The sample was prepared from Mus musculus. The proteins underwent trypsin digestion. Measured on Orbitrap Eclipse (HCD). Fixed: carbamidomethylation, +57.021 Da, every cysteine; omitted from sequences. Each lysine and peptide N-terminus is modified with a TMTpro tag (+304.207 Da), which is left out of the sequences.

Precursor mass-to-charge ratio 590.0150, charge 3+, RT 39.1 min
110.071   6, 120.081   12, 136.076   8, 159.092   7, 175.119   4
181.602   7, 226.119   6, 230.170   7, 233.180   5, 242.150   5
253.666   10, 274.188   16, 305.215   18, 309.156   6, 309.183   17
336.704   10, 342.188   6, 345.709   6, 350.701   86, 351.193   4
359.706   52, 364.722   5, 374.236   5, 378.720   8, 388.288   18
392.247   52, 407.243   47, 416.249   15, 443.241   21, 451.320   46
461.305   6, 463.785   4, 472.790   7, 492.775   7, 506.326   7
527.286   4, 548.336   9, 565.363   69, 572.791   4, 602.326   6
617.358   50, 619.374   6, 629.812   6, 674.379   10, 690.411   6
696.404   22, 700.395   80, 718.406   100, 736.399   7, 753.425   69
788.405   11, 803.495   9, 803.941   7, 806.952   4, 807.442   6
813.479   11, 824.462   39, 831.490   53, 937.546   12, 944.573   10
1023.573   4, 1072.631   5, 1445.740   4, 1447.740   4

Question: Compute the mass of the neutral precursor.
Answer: 1767.023 Da, found by subtracting 1.00728 from the m/z and multiplying the difference by 3.

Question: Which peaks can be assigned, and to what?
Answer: [(718.406, "b4"), (700.395, "b4-H2O"), (565.363, "y2"), (753.425, "y4"), (831.490, "b5"), (392.247, "b1"), (617.358, "b3"), (451.320, "y1"), (824.462, "y5"), (696.404, "y3"), (305.215, "whole tag"), (937.546, "y6"), (813.479, "b5-H2O"), (944.573, "b6"), (803.495, "a5"), (548.336, "y2-NH3"), (736.399, "y4-NH3"), (226.119, "int PQ"), (461.305, "a2"), (690.411, "a4"), (807.442, "y5-NH3"), (242.150, "int LAG"), (1072.631, "b8")]

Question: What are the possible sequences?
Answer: SPQTLLAGMNK 0.99